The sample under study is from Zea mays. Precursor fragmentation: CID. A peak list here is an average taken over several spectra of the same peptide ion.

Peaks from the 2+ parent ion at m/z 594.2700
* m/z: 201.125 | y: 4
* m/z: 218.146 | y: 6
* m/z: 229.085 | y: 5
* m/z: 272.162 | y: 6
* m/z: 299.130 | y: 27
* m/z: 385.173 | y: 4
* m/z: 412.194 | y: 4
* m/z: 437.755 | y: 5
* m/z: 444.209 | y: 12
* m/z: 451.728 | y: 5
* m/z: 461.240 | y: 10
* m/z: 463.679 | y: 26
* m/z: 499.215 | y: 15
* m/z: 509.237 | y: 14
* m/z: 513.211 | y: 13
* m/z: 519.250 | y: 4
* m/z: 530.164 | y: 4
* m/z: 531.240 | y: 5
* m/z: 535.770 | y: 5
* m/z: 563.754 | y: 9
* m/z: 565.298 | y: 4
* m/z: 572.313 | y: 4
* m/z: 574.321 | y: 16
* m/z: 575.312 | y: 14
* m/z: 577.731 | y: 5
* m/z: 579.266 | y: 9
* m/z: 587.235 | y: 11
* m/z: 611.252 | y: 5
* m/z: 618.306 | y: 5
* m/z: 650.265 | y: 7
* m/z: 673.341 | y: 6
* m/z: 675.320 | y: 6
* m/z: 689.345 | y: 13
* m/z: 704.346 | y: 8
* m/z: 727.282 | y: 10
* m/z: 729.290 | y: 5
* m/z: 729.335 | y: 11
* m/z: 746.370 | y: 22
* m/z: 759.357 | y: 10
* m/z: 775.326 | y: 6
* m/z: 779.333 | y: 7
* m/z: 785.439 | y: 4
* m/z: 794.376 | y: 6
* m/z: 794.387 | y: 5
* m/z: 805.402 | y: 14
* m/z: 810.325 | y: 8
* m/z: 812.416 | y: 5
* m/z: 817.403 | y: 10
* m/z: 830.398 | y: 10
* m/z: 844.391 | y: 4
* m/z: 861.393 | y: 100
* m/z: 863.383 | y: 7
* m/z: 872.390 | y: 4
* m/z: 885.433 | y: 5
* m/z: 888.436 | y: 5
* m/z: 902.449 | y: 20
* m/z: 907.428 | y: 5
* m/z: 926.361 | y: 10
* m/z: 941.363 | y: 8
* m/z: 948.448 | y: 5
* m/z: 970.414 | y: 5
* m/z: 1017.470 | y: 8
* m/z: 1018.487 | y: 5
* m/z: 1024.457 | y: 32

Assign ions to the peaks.
444.209: y4-NH3; 461.240: y4; 574.321: y5; 689.345: y6; 727.282: b6; 729.335: y7-NH3; 746.370: y7; 861.393: y8; 1024.457: y9

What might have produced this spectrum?
1. YYDGDLQSAR - 99%

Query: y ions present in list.
y4, y5, y6, y7, y8 and y9.

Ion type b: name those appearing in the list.
b6.